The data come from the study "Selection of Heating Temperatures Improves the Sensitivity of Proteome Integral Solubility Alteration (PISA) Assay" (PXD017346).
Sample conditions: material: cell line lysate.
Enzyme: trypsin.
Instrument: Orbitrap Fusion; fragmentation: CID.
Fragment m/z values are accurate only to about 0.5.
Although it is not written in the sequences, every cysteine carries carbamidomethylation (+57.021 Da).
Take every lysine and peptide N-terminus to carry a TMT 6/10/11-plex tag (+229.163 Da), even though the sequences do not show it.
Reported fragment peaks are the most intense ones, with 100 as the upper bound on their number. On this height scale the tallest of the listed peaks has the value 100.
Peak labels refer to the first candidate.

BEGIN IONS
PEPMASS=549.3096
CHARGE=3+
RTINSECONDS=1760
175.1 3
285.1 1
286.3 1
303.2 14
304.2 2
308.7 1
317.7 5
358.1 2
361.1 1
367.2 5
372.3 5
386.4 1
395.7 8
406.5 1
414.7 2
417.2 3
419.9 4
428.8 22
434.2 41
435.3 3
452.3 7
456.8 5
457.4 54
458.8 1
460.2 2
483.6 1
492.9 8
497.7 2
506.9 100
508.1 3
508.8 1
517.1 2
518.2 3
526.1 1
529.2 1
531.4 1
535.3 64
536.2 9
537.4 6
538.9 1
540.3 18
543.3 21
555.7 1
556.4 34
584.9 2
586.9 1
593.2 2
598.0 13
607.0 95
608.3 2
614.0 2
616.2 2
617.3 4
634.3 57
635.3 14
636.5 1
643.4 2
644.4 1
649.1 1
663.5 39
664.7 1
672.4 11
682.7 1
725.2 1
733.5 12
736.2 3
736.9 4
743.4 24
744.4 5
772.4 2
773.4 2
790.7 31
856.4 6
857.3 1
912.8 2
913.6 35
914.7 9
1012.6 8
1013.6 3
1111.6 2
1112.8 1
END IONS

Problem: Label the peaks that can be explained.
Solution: y1 175.1, y2 303.2, y3 434.2, y4 535.3, y5 634.3, y5++ 317.7, y6 733.5, y6++ 367.2, y7++ 395.7, y8++ 452.3, b5 743.4, b6 856.4, b6++ 428.8, b7 913.6, b8 1012.6, b8++ 506.9, b9++ 556.4, b10++ 607.0, b11++ 672.4, y3-NH3 417.2, y4-NH3 518.2, b6-H2O++ 419.9, b10-H2O++ 598.0, b11-H2O++ 663.5, b7++ or a3 457.4, prec-H2O+++ 543.3, y3 M+1 435.3, y4 M+1 536.2, y5 M+1 635.3, b5 M+1 744.4, b6 M+1 857.3, b7 M+1 914.7, b8 M+1 1013.6

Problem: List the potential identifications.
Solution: {"LAAEELGVVTMQR": 0.99}